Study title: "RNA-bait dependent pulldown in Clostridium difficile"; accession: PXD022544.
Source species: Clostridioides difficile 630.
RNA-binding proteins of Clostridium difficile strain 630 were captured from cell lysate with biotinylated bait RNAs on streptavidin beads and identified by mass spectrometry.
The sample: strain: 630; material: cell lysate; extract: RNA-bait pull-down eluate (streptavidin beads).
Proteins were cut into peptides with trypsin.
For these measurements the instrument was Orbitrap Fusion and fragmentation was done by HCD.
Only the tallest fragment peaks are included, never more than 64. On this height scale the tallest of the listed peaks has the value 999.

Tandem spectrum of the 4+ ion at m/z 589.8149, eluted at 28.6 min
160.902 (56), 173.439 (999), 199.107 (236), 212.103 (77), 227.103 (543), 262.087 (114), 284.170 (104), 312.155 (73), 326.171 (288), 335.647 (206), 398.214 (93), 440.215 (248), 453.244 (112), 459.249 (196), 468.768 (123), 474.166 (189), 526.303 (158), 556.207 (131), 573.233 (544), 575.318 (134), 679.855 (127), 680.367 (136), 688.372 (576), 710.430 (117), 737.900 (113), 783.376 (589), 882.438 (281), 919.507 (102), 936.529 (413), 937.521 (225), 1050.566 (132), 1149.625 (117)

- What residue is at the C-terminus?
  Lysine (K)

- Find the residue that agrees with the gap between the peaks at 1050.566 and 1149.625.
  A gap of 99.059 fits valine (V), residue mass 99.068.

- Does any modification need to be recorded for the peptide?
  Yes, this peptide has oxidation on M1.

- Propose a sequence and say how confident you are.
  M[Oxidation]NPDVPLVVPEVNPEAIKNHK
Confidence: 99%

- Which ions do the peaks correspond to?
  199.107 is internal-PE-CO | 212.103 is internal-NP | 227.103 is internal-PE | 262.087 is b2 | 284.170 is y2 | 312.155 is internal-PDV | 326.171 is internal-VPE | 398.214 is y3 | 440.215 is internal-PEVN | 459.249 is y12(3+) | 468.768 is y8(2+) | 474.166 is b4 | 526.303 is y4 | 556.207 is b5-NH3 | 573.233 is b5 | 575.318 is y10(2+) | 679.855 is y12-NH3(2+) | 688.372 is y12(2+) | 710.430 is y6 | 737.900 is y13(2+) | 783.376 is b7 | 882.438 is b8 | 919.507 is y8-NH3 | 936.529 is y8 | 1050.566 is y9 | 1149.625 is y10

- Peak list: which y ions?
  y2, y3, y4, y6, y8, y9, y10, y12 and y13.